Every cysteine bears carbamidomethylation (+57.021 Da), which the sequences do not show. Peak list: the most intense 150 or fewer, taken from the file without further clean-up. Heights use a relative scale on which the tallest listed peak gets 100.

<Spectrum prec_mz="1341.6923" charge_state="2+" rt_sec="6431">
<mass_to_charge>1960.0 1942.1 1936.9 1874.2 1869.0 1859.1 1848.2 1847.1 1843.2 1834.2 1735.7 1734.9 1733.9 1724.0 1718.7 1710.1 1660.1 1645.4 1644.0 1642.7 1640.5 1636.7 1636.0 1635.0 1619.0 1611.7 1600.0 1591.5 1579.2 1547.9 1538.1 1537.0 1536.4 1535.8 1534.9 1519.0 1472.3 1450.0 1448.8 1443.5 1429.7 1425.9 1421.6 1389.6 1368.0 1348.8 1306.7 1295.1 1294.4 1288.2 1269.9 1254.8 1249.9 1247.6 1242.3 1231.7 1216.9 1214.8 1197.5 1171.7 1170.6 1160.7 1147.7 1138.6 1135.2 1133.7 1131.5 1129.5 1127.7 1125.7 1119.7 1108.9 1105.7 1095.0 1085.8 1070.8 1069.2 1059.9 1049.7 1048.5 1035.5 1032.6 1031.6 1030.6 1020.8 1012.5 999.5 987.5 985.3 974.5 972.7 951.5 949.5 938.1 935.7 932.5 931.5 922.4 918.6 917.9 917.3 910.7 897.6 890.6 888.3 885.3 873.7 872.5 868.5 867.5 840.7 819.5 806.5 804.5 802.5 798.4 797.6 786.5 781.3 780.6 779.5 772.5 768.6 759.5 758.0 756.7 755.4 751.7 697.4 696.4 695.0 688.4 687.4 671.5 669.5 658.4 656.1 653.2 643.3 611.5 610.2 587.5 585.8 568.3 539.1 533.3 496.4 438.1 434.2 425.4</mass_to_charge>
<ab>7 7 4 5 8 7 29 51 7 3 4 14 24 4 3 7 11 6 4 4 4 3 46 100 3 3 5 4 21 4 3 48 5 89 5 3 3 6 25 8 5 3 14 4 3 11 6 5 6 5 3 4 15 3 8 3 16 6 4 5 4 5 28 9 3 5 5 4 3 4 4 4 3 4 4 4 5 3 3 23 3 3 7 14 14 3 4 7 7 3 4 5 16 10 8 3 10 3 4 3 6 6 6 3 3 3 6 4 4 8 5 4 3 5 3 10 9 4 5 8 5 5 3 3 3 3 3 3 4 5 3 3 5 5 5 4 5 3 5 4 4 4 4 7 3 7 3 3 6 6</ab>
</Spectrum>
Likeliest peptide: YSPNCTILVVSNPVDILTYVTWK [confident]
PTMs: only the fixed ones
Monoisotopic mass: 2681.3775 Da
Explained intensity: 48%
Bond coverage: 13 of 22
From protein: L-lactate dehydrogenase B chain (LDHB, P00337)
Organism: Gallus gallus
Residues whose order the peaks leave open: Y1-S2, P3-I7, P13-V14, V20-K23
Assigned peaks: 533.3 y4, 696.4 y5, 779.5 y6-H2O, 797.6 y6, 819.5 b7-NH3, 910.7 y7, 931.5 b8-H2O, 949.5 b8, 1020.8 a9, 1030.6 b9-H2O, 1048.5 b9, 1049.7 b9 13C, 1119.7 a10, 1138.6 y9, 1147.7 b10, 1216.9 y21^2+, 1348.8 b12, 1448.8 y12, 1450.0 y12 13C, 1535.8 y13, 1635.0 y14, 1636.0 y14 13C, 1660.1 b15, 1733.9 y15, 1734.9 y15 13C, 1847.1 y16, 1848.2 y16 13C, 1869.0 b17-NH3

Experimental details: The sample derives from Gallus gallus. Sperm protein content of fertile (fertility above 70%) and subfertile (below 40%) meat-type roosters was compared by label-free GeLC-MS/MS. The aim was to find proteins linked to sperm fertilizing ability. Conditions of this sample: material: spermatozoa. Proteolysis: trypsin. Instrument = LTQ Orbitrap Velos. Fragment m/z values are accurate only to about 0.5.